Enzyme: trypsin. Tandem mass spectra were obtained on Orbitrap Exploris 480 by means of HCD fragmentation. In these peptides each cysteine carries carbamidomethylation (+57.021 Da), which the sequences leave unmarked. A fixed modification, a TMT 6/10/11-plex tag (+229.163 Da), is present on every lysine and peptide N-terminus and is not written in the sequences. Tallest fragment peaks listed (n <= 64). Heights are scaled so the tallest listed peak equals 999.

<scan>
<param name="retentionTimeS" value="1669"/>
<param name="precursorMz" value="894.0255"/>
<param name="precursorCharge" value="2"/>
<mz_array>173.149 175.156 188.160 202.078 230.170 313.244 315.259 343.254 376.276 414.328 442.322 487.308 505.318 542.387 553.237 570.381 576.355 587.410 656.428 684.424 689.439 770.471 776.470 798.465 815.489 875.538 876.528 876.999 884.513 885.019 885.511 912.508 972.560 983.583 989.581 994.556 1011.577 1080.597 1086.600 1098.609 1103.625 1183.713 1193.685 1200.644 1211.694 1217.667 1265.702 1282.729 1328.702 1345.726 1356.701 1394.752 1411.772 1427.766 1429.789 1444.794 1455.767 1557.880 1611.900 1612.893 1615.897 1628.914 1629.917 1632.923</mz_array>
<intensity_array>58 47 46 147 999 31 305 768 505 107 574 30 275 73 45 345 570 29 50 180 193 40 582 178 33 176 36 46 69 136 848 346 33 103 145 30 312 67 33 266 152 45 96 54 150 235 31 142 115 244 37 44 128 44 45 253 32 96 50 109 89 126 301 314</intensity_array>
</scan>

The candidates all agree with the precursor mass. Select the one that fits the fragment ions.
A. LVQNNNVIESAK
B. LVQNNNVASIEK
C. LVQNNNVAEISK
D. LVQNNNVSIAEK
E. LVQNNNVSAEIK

Best fit: D

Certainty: 0.99
Peak identities:
376.28,y1
505.32,y2
576.36,y3
689.44,y4
776.47,y5
875.54,y6
989.58,y7
1103.63,y8
1217.67,y9
1345.73,y10
1444.79,y11
343.25,b1
442.32,b2
570.38,b3
684.42,b4
798.47,b5
912.51,b6
1011.58,b7
1098.61,b8
1211.69,b9
1282.73,b10
1411.77,b11
487.31,y2-H2O
972.56,y7-NH3
1086.60,y8-NH3
1200.64,y9-NH3
1328.70,y10-NH3
1427.77,y11-NH3
994.56,b7-NH3
1080.60,b8-H2O
1193.69,b9-H2O
1265.70,b10-NH3
1394.75,b11-NH3
315.26,a1
414.33,a2
542.39,a3
656.43,a4
770.47,a5
884.51,a6
983.58,a7
885.02,prec-H2O^2+
885.51,prec-NH3^2+
230.17,intact tag